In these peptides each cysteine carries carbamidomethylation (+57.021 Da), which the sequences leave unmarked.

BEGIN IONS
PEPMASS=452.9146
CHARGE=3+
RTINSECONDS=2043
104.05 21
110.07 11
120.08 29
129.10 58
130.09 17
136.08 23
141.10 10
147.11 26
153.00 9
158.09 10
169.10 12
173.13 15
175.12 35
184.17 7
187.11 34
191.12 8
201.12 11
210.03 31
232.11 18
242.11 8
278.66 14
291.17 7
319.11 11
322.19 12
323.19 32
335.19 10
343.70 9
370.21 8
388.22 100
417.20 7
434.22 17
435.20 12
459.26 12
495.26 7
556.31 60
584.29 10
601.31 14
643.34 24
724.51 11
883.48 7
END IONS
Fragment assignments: 147.11 = y1 | 291.17 = y3 | 388.22 = y4 | 459.26 = y5 | 556.31 = y6 | 278.66 = y6^2+ | 643.34 = y7 | 601.31 = b5 | 129.10 = y1-H2O | 130.09 = y1-NH3 | 370.21 = y4-H2O | 584.29 = b5-NH3 | 141.10 = int. PA-CO | 169.10 = int. PA | 173.13 = int. LS-CO | 201.12 = int. LS | 242.11 = int. PGS | 104.05 = immonium M
ID: MKLNNLSPAPGSK [almost certain, 99%]
Modifications: none | Formula: C58H101N17O18S | Theoretical neutral mass: 1355.7231 Da | Mass error: -0.8 ppm | Share of listed intensity explained: 55% | Bonds covered: 7 of 12 | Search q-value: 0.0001 | Measured neutral mass: 1355.722 Da | Order taken from the database: M1-N5, G11-S12

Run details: Digestion enzyme: trypsin. MS2 spectra: HCD, acquired on Q Exactive HF-X.